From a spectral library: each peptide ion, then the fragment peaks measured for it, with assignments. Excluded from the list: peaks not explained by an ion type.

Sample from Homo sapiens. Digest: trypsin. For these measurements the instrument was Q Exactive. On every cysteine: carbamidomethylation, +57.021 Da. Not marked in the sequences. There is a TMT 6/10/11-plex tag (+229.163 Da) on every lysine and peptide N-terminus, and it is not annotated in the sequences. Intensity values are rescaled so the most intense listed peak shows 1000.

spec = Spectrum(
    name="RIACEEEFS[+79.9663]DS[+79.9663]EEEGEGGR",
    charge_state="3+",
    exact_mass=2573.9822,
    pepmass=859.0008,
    ions=[(112.086, 211, "imm(R-NH3)"), (120.080, 955, "imm(F)"), (133.042, 197, "imm(C(cam))"), (158.092, 385, "y_1-NH3"), (175.118, 820, "y_1"), (187.070, 212, "internal EG"), (193.638, 192, "b_1 2+"), (230.169, 1000, "cleaved tag"), (272.134, 209, "y_3-NH3"), (289.160, 683, "y_3"), (386.269, 198, "b_1"), (430.236, 309, "b_5 2+"), (475.224, 657, "y_5"), (482.326, 277, "b_2-NH3"), (494.756, 412, "b_6 2+"), (553.365, 417, "b_3-NH3"), (559.277, 378, "b_7 2+"), (586.257, 157, "y_6-H2O"), (604.265, 414, "y_6"), (632.810, 137, "b_8 2+"), (713.393, 322, "b_4-NH3"), (733.305, 383, "y_7"), (842.435, 239, "b_5-NH3"), (862.352, 172, "y_8"), (931.369, 385, "y_9-H3PO4"), (960.509, 182, "a_6"), (988.503, 201, "b_6"), (1089.553, 257, "a_7"), (1117.548, 138, "b_7")]
)
Confidence: 0.99

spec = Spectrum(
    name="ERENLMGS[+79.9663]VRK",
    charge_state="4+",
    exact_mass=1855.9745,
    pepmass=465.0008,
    ions=[(112.087, 83, "imm(R-NH3)"), (230.170, 1000, "cleaved tag"), (316.225, 82, "y_3 2+"), (359.211, 63, "b_1"), (376.275, 386, "y_1"), (379.247, 76, "y_5-H3PO4 2+"), (379.703, 71, "b_4 2+"), (436.243, 62, "b_5 2+"), (444.767, 94, "y_6-H3PO4 2+"), (498.287, 134, "b_2-NH3"), (501.764, 39, "b_6 2+"), (515.349, 84, "y_2-NH3"), (564.787, 56, "b_8-H3PO4 2+"), (627.329, 115, "b_3-NH3"), (730.401, 39, "a_4"), (758.398, 39, "b_4"), (854.456, 52, "b_5-NH3")]
)
Confidence: 0.99

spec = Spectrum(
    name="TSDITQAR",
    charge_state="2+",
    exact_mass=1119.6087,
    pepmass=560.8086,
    ions=[(112.087, 67, "imm(R-NH3)"), (158.092, 156, "y_1-NH3"), (175.119, 366, "y_1"), (229.130, 35, "y_2-NH3"), (230.170, 1000, "cleaved tag"), (246.156, 31, "y_2"), (303.223, 31, "a_1"), (331.217, 78, "b_1"), (418.251, 36, "b_2"), (475.267, 55, "y_4"), (533.276, 415, "b_3"), (588.346, 189, "y_5"), (646.359, 129, "b_4"), (729.395, 60, "b_5-H2O"), (747.408, 58, "b_5"), (790.404, 47, "y_7"), (875.470, 36, "b_6")]
)
Confidence: 0.90

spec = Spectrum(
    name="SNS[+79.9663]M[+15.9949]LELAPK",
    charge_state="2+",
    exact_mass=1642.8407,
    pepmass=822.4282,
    ions=[(230.170, 1000, "cleaved tag"), (289.207, 89, "a_1"), (317.202, 162, "b_1"), (376.275, 334, "y_1"), (403.250, 68, "a_2"), (431.244, 130, "b_2"), (473.328, 844, "y_2"), (500.266, 177, "b_3-H3PO4"), (544.365, 247, "y_3"), (657.452, 72, "y_4")]
)
Confidence: 0.99